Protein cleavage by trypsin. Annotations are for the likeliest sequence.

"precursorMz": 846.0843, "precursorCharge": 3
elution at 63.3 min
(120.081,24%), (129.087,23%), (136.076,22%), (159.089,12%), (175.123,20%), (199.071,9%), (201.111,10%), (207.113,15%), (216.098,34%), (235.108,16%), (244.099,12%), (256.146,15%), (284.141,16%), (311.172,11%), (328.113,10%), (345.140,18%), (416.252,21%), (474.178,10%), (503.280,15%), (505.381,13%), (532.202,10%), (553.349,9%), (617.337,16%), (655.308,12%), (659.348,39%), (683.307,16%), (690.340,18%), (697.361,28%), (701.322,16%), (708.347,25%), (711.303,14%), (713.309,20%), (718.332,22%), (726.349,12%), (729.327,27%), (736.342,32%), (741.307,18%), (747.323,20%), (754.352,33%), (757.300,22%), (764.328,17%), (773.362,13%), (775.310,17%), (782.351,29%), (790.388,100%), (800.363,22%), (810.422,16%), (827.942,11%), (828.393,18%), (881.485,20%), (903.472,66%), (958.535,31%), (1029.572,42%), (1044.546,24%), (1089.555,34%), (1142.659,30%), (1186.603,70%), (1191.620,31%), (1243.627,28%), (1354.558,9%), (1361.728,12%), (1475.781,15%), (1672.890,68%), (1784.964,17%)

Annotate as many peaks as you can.
mz,ion
120.08,Imm-F
136.08,Imm-Y
199.07,b2-17
216.10,b2
311.17,internal-PVN
328.11,b3-17
345.14,b3
416.25,y4
474.18,b4
503.28,y5
697.36,y7
827.94,y16-17^2
881.49,y9
1044.55,y10
1191.62,y11
1361.73,y13
1475.78,y14
1784.96,y17

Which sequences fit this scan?
TNEEYDLPVNGLFYAIGHSPATK (prob. 99%)

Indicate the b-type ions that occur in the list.
b2, b3 and b4.